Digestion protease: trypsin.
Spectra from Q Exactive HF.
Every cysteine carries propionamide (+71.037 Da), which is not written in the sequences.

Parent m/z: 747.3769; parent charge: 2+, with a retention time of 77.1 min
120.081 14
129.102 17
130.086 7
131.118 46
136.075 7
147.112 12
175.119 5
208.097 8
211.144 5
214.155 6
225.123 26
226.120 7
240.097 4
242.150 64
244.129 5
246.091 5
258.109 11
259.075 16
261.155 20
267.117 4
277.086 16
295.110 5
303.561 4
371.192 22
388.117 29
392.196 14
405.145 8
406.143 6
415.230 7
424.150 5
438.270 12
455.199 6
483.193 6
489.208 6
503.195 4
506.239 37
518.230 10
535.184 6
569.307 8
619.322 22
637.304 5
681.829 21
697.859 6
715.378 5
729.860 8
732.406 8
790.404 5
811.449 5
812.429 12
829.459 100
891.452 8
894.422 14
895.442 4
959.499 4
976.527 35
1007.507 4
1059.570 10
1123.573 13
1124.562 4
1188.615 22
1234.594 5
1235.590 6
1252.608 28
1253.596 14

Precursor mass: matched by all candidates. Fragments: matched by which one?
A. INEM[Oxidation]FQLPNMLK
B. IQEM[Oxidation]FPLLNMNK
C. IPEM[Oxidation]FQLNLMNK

(B)

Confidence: almost certain, 99%
Assignments: 120.081 [immonium F], 129.102 [y1-H2O], 130.086 [y1-NH3], 147.112 [y1], 211.144 [internal PL], 214.155 [a2], 225.123 [b2-NH3], 240.097 [internal QE-H2O], 242.150 [b2], 244.129 [y2-NH3], 246.091 [internal NM], 258.109 [internal QE], 259.075 [internal EM[Oxidation]-H2O], 261.155 [y2], 267.117 [internal M[Oxidation]F-CO], 277.086 [internal EM[Oxidation]], 295.110 [internal M[Oxidation]F], 371.192 [b3], 392.196 [y3], 405.145 [internal QEM[Oxidation]], 406.143 [internal EM[Oxidation]F-H2O], 415.230 [y7^2+], 424.150 [internal EM[Oxidation]F], 438.270 [internal PLLN], 489.208 [y4-NH3], 506.239 [y4], 518.230 [b4], 569.307 [internal PLLNM], 619.322 [y5], 681.829 [y11-H2O^2+], 715.378 [y6-NH3], 732.406 [y6], 812.429 [y7-NH3], 829.459 [y7], 959.499 [y8-NH3], 976.527 [y8], 1059.570 [y9-CH4SO], 1123.573 [y9], 1234.594 [y10-H2O], 1235.590 [y10-H2O 13C], 1252.608 [y10]